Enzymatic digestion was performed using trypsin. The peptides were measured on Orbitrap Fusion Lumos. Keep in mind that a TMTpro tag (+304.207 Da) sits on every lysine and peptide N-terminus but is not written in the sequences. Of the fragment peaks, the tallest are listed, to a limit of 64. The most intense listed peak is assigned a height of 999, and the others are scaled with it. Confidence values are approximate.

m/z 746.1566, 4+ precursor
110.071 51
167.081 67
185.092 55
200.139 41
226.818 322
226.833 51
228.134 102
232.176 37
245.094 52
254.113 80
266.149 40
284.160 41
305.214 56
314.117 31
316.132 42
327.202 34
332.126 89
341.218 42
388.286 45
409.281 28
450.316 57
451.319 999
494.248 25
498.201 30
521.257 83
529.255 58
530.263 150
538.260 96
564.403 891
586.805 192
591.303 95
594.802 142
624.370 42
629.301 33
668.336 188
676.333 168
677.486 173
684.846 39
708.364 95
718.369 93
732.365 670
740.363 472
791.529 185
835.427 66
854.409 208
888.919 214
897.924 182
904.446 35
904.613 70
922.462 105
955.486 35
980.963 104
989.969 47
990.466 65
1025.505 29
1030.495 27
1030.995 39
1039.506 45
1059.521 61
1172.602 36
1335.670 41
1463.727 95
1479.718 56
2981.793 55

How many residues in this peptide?
A total of 21 residues.

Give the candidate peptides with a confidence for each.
{"GNDMISHLYQPM[+15.9949]SPSVLNLIK": "99%"}

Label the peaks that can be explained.
451.319 (y1), 564.403 (y2), 677.486 (y3), 791.529 (y4), 904.613 (y5), 591.303 (b3), 835.427 (b5), 922.462 (b6), 1059.521 (b7), 530.263 (b7++), 1172.602 (b8), 586.805 (b8++), 1335.670 (b9), 668.336 (b9++), 1463.727 (b10), 732.365 (b10++), 854.409 (b12++), 897.924 (b13++), 989.969 (b15++), 1039.506 (b16++), 904.446 (b6-H2O), 521.257 (b7-H2O++), 888.919 (b13-H2O++), 980.963 (b15-H2O++), 1030.495 (b16-H2O++), 1030.995 (b16-NH3++), 167.081 (int. SP-H2O), 185.092 (int. SP), 200.139 (int. LN-CO), 228.134 (int. LN), 245.094 (int. PM[+15.9949]), 266.149 (int. PSV-H2O), 284.160 (int. PSV), 314.117 (int. PM[+15.9949]S-H2O), 327.202 (int. VLN), 332.126 (int. PM[+15.9949]S), 341.218 (int. LNL), 624.370 (int. PSVLNL), 110.071 (Imm-H), 305.214 (whole tag), 990.466 (b15++ isotope)

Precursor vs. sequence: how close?
Theoretical m/z = 746.1576, thus error = -1.3 ppm.

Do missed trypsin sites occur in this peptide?
No site was missed.

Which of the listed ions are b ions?
b3, b5, b6, b7, b8, b9, b10, b12, b13, b15 and b16.

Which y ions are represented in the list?
y1, y2, y3, y4 and y5.